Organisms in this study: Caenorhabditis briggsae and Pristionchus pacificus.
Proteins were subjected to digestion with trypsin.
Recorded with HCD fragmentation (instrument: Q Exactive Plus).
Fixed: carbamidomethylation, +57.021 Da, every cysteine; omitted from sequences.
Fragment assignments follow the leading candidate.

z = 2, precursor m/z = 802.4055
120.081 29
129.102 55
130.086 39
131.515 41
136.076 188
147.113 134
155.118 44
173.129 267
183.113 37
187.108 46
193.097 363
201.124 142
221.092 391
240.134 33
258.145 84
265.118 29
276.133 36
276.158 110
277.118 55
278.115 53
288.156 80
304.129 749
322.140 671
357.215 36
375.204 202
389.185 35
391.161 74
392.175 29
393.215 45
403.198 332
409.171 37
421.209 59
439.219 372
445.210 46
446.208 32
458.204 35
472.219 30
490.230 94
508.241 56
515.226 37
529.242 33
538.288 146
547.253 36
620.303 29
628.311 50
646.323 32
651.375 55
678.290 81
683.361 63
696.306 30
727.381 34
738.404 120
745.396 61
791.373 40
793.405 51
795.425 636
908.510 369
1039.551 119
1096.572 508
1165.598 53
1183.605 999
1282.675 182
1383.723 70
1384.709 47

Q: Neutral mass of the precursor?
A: The value is 1602.796 Da, the product of (m/z − 1.00728) and 2.

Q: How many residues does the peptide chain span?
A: Residue count: 15.

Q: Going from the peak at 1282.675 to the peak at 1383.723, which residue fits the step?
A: Between the peaks lies a gap of 101.048, matching threonine (T), for which the residue mass is 101.048.

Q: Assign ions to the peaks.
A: 147.113 y1 +K; 276.158 y2 +E; 439.219 y3 +Y; 538.288 y4 +V; 651.375 y5 +L; 738.404 y6 +S; 795.425 y7 +G; 908.510 y8 +I; 1039.551 y9 +M; 1096.572 y10 +G; 1183.605 y11 +S; 1282.675 y12 +V; 1383.723 y13 +T; 221.092 b2 +GY; 322.140 b3 +T; 421.209 b4 +V; 508.241 b5 +S; 696.306 b7 +GM; 1165.598 b12; 129.102 y1-H2O; 130.086 y1-NH3; 258.145 y2-H2O; 683.361 y13-H2O++; 304.129 b3-H2O; 403.198 b4-H2O; 490.230 b5-H2O; 547.253 b6-H2O; 678.290 b7-H2O; 791.373 b8-H2O; 193.097 a2; 393.215 a4; 793.405 p-H2O++; 173.129 internal TV-CO; 183.113 internal TV-H2O; 187.108 internal VS; 201.124 internal TV; 265.118 internal YT; 288.156 internal TVS; 357.215 internal GSLV; 389.185 internal SGMI; 136.076 immonium Y

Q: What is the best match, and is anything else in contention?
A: GYTVSGMIGSLVYEK (confidence 0.99)